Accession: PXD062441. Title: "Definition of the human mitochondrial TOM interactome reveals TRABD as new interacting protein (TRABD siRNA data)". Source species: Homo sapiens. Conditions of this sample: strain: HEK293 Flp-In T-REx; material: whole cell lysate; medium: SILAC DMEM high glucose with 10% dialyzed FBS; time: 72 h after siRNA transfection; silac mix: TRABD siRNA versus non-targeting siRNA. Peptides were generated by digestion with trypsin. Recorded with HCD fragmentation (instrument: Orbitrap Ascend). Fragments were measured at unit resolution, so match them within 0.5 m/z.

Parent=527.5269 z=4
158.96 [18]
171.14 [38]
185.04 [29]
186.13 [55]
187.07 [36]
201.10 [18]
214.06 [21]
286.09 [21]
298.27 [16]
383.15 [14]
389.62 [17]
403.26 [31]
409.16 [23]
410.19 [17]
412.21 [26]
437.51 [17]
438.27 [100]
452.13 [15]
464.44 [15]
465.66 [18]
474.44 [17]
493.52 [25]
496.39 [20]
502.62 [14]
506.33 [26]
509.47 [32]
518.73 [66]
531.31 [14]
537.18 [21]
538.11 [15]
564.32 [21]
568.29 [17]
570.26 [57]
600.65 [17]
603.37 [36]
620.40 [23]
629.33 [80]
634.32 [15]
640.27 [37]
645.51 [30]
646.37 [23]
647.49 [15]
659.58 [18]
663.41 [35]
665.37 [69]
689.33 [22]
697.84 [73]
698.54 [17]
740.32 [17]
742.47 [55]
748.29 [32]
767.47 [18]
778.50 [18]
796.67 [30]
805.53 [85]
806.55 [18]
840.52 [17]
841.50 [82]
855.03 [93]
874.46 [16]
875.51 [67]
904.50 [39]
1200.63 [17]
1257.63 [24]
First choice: LGEVVNTHGPVEPDK[Label:13C(6)15N(2)]DNIR[Label:13C(6)15N(4)], confident, 99%
Theoretical neutral mass: 2106.0824 Da
Bond coverage: 14 of 18
Source protein: Glycylpeptide N-tetradecanoyltransferase 1 (NMT1, P30419)
Organism: Homo sapiens
Neutral mass: 2106.078 Da
Residues the ladder does not order: L1-G2, P10-E12, K15-D16
Labelled peaks: 185.04 y1, 298.27 y2, 412.21 y3, 663.41 y5, 778.50 y6, 875.51 y7, 438.27 y7++, 1200.63 y10, 1257.63 y11, 629.33 y11++, 697.84 y12++, 465.66 y12+++, 748.29 y13++, 805.53 y14++, 855.03 y15++, 904.50 y16++, 603.37 y16+++, 171.14 b2, 665.37 b13++, 620.40 y11-H2O++